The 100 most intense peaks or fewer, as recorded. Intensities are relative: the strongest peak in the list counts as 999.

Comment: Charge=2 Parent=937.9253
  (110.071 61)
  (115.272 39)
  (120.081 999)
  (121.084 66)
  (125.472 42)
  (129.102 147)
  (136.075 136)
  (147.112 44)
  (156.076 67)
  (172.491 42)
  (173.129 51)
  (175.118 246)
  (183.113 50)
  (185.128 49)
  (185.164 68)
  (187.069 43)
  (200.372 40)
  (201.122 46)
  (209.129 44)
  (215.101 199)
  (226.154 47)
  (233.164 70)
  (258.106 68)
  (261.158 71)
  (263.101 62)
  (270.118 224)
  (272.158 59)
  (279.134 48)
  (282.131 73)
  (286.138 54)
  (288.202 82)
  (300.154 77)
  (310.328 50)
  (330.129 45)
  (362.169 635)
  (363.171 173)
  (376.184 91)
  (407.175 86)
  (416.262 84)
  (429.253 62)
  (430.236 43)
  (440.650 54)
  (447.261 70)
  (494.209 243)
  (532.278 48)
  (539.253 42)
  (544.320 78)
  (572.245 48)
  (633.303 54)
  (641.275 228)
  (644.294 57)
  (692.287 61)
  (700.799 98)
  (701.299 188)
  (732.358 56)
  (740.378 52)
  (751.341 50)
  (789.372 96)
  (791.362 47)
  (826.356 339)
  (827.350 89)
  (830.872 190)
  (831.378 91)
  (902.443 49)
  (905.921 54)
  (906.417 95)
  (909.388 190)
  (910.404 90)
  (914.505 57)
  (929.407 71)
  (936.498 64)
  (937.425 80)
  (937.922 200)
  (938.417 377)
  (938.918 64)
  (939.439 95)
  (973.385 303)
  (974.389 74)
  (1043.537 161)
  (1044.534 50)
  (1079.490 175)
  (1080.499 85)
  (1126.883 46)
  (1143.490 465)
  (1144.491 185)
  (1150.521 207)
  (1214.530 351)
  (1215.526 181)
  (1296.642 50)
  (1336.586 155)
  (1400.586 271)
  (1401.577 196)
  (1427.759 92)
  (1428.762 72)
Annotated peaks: 270.118: y2 +HN | 407.175: y3 +H | 494.209: y4 +S | 641.275: y5 +F | 826.356: y7 +GQ | 973.385: y8 +M(+15.99) | 1143.490: y10 +GI | 572.245: y10^2 | 1214.530: y11 +A | 1400.586: y13 +GE | 700.799: y13^2 | 830.872: y15^2 +FL | 215.101: b2 +VD | 362.169: b3 +F | 532.278: b5 +LG | 732.358: b7 +EA | 789.372: b8 +G | 902.443: b9 +I | 909.388: y8-CH4SO | 1079.490: y10-CH4SO | 1336.586: y13-CH4SO | 692.287: y13-NH3^2 | 905.921: prec-CH4SO^2 | 929.407: prec-NH3^2 | 937.922: prec^2 | 187.069: GE internal | 233.164: FL-CO internal | 258.106: GEA internal | 261.158: FL internal | 263.101: DF internal | 300.154: LGE internal | 376.184: DFL internal | 110.071: imm H | 120.081: imm F | 121.084: imm F iso1 | 363.171: b3 iso1 | 831.378: y15^2 iso1 | 906.417: prec-CH4SO^2 iso1 | 938.417: prec^2 iso1 | 938.918: prec^2 iso2 | 974.389: y8 iso1 | 1080.499: y10-CH4SO iso1 | 1144.491: y10 iso1 | 1215.526: y11 iso1 | 1401.577: y13 iso1
Candidate peptides:
1. VDFLGEAGIM(+15.99)GQFSHHN (prob. 99%)
Modifications: oxidation on M10; Molecular formula: C82H119N23O26S; Mass error: -3.0 ppm; Share of listed intensity explained: 69%; Source protein: Ephrin type-A receptor 2 (EPHA2, P29317); Position in protein: 658-674; Protein's organism: Homo sapiens; Precursor neutral mass: 1873.836 Da; Order not shown by the fragments: V1-D2, G11-Q12, H16-N17

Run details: Taxonomy: Homo sapiens. Sample details: extract: multidrug inhibitor bead kinase enrichment; method: 2 m monolithic silica-C18 column, Q Exactive. The method of fragmentation was HCD.